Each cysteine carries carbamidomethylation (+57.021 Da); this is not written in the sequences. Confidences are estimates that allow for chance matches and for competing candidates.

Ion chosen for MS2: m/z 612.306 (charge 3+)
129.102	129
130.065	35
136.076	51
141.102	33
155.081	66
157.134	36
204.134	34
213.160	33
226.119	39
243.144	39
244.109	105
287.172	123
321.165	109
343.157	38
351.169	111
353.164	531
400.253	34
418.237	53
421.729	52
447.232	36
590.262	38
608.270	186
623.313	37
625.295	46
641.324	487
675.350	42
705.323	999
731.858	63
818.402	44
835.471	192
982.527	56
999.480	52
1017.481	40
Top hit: QDVGK(gg)FVELPGAEM(ox)GK
Assignment confidence: 90%
Other contenders: none
Molecular formula: C79H127N21O27S | Bond coverage: 6 of 15 | Order taken from the database: Q1-V3, G4-E8, G11-E13, G15-K16
Labelled peaks: [(705.32, "y7"), (353.16, "y7 2+"), (641.32, "y7-CH4SO"), (608.27, "y6"), (129.10, "y1-H2O"), (287.17, "y3-CH4SO"), (351.17, "y3"), (321.17, "y7-CH4SO 2+"), (155.08, "int. PG"), (999.48, "b8-H2O"), (625.30, "b5-NH3"), (818.40, "y8"), (1017.48, "b8"), (226.12, "int. PGA"), (343.16, "b3"), (590.26, "y6-H2O"), (447.23, "int. GK(gg)F"), (204.13, "y2")]

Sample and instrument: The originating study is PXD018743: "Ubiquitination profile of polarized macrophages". The specimen is from Mus musculus. The sample: material: macrophages; treatment: vehicle (PBS); extract: K-ε-GG ubiquitin remnant peptide enrichment. For digestion, trypsin was used. Setup: Q Exactive, HCD.